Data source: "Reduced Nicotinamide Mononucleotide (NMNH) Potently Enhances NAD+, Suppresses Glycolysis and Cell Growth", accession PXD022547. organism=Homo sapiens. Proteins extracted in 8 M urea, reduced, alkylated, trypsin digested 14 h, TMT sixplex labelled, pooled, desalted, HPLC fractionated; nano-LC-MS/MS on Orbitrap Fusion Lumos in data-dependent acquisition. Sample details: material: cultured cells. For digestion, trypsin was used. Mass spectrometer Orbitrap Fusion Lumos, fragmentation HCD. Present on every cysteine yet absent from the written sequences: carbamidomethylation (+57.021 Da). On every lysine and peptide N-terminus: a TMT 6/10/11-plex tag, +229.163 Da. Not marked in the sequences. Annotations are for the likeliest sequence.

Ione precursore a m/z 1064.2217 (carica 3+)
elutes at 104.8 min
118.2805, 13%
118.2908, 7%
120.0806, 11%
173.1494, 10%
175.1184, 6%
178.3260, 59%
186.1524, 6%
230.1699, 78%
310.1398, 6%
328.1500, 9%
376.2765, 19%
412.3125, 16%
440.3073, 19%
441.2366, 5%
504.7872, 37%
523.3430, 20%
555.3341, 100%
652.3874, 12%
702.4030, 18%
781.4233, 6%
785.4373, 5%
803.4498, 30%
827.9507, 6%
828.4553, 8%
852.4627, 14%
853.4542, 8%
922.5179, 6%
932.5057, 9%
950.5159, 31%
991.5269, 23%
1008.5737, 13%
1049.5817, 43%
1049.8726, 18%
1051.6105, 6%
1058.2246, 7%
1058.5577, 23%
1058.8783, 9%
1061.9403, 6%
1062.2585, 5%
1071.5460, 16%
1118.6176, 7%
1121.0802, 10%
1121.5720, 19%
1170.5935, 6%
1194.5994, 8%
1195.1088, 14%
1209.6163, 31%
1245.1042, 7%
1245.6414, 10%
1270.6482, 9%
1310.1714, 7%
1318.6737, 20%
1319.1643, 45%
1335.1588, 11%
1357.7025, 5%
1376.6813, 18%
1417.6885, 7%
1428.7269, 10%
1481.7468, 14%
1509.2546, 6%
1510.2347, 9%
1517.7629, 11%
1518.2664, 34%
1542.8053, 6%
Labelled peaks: {"376.2765": "y1", "523.3430": "y2", "652.3874": "y3", "781.4233": "y4", "852.4627": "y5", "1008.5737": "y6", "504.7872": "y6(2+)", "1357.7025": "y9", "1428.7269": "y10", "827.9507": "y12(2+)", "991.5269": "y15(2+)", "1071.5460": "y16(2+)", "1121.0802": "y17(2+)", "1194.5994": "y18(2+)", "1318.6737": "y20(2+)", "440.3073": "b2", "555.3341": "b3", "702.4030": "b4", "803.4498": "b5", "950.5159": "b6", "1049.5817": "b7", "1209.6163": "b8", "1310.1714": "y20-NH3(2+)", "785.4373": "b5-H2O", "932.5057": "b6-H2O", "412.3125": "a2", "922.5179": "a6", "1058.2246": "precursor-H2O(3+)", "1058.5577": "precursor-NH3(3+)", "310.1398": "internal-PTE-H2O", "328.1500": "internal-PTE", "441.2366": "internal-PTEI", "120.0806": "imm(F)", "230.1699": "whole tag", "828.4553": "y12(2+) 13C", "1121.5720": "y17(2+) 13C", "1195.1088": "y18(2+) 13C", "1319.1643": "y20(2+) 13C"}
Plausible peptides:
- PLDFTFVCPTEIIAFSDRAEEFK	99%
Mods: only the fixed ones
Elemental formula: C142[13C]8H226N30[15N]2O42S
Calculated mass: 3189.6462 Da
Error: -0.9 ppm
Matched intensity: 71%
Protein match: Peroxiredoxin-1 (PRDX1, Q06830)
Protein positions: 45-67
Organism: Homo sapiens
Observed mass: 3189.643 Da
Residues the ladder does not order: P1-L2, P9-E11, F15-D17